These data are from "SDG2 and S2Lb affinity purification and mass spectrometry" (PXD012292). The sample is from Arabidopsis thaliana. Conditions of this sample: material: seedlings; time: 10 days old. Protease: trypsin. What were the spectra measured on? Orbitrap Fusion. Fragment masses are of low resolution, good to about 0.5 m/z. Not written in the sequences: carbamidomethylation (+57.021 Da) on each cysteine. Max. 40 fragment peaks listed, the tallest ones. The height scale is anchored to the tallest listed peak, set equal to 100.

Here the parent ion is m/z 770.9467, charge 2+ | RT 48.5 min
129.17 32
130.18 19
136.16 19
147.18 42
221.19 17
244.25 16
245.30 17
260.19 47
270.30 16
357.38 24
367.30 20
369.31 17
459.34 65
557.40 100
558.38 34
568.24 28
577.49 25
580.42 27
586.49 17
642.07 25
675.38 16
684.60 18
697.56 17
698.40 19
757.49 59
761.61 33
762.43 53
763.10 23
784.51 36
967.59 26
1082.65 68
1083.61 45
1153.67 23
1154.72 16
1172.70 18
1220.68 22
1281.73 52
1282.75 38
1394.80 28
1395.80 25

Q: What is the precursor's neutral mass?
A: Computed: 1539.879 Da. Method: (m/z − 1.00728) × 2.

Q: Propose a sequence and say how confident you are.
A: {"IRVPYQPIDAQLK": 0.99}

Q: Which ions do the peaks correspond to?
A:
mz,ion
129.17,y1-H2O
136.16,Y immonium
147.18,y1
260.19,y2
270.30,b2
369.31,b3
459.34,y4
577.49,b10++
757.49,b6
761.61,parent-H2O++
784.51,y7
967.59,b8
1082.65,b9
1083.61,b9 M+1
1153.67,b10
1154.72,b10 M+1
1172.70,y10
1281.73,b11
1282.75,b11 M+1
1394.80,b12
1395.80,b12 M+1

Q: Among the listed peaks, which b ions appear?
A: b2, b3, b6, b8, b9, b10, b11 and b12.

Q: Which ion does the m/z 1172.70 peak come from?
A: m/z 1172.70 is labelled y10, which refers to the last 10 residues (PYQPIDAQLK), charge 1+.